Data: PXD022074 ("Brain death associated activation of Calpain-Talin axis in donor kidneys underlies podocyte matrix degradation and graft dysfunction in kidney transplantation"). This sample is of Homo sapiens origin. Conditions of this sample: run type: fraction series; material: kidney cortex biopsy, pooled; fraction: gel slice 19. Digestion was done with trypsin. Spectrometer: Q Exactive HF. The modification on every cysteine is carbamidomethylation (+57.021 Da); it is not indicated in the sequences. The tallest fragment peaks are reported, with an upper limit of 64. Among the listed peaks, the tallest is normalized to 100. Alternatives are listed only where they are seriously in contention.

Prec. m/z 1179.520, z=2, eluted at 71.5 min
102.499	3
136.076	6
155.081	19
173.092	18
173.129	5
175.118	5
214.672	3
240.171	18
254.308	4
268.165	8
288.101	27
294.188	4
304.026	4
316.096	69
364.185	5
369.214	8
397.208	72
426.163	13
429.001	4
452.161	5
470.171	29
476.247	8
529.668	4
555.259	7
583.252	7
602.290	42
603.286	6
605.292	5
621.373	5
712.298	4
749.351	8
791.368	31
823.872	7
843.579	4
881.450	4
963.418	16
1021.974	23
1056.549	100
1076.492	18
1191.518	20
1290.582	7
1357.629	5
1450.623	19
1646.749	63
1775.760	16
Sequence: [+26.0157]-ECPGIEPVCVDLGDWEATER
Confidence: good
Mods: an acetaldehyde adduct on the N-terminus
Monoisotopic mass: 2357.0304 Da
Bond coverage: 13 of 19
Protein's organism: Homo sapiens
Measured neutral mass: 2357.025 Da
Fragment matches: 397.21 [PGIE internal], 316.10 [b2], 1646.75 [y14], 791.37 [y6], 470.17 [b4], 288.10 [a2], 1021.97 [y18^2], 1191.52 [y10], 1450.62 [y12], 155.08 [PG internal], 1076.49 [y9], 173.09 [AT internal], 963.42 [y8], 1775.76 [y15], 476.25 [y4], 268.17 [PGI internal], 555.26 [a5], 1290.58 [y11], 823.87 [y14^2], 583.25 [b5], 175.12 [y1], 452.16 [b4-18], 605.29 [y5], 712.30 [b6]